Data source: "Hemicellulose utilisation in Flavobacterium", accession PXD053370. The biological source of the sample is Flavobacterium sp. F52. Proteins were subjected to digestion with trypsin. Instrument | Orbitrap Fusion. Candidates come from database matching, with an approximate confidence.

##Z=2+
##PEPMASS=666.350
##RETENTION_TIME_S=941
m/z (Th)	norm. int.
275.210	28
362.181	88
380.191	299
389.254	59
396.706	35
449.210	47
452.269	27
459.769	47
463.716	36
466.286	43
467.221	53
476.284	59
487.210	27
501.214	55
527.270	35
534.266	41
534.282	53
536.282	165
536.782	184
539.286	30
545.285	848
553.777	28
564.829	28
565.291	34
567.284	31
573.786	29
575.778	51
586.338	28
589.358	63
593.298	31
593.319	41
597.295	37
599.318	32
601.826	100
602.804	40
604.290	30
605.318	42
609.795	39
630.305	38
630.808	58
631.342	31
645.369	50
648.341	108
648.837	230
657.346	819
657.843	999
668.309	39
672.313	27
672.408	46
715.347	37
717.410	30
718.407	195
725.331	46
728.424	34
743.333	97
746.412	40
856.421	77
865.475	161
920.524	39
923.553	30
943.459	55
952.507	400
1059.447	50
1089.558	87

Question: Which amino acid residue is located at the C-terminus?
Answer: Lysine, K.

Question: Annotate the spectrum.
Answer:
| m/z | ion |
|---|---|
| 275.210 | y2 +KK |
| 389.254 | y3 +N |
| 476.284 | y4 +S |
| 589.358 | y5 +L |
| 718.407 | y6 +E |
| 865.475 | y7 +F |
| 952.507 | y8 +S |
| 1089.558 | y9 +H |
| 545.285 | y9^2+ |
| 601.826 | y10^2+ +I |
| 380.191 | b3 +EIH |
| 467.221 | b4 +S |
| 743.333 | b6 +FE |
| 856.421 | b7 +L |
| 943.459 | b8 +S |
| 593.298 | b10^2+ +NK |
| 536.282 | y9-H2O^2+ |
| 536.782 | y9-NH3^2+ |
| 593.319 | y10-NH3^2+ |
| 362.181 | b3-H2O |
| 449.210 | b4-H2O |
| 725.331 | b6-H2O |
| 657.346 | precursor-H2O^2+ |
| 657.843 | precursor-NH3^2+ |

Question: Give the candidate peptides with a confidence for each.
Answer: EIHSFELSNKK
Reliability: high

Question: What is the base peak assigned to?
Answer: The peak at m/z 657.843 comes from precursor-NH3^2+, that is, the whole peptide after loss of ammonia.

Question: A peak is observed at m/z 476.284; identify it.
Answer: m/z 476.284, ion y4, the last 4 residues (SNKK), charge 1+.

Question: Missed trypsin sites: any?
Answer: 1, located after K10.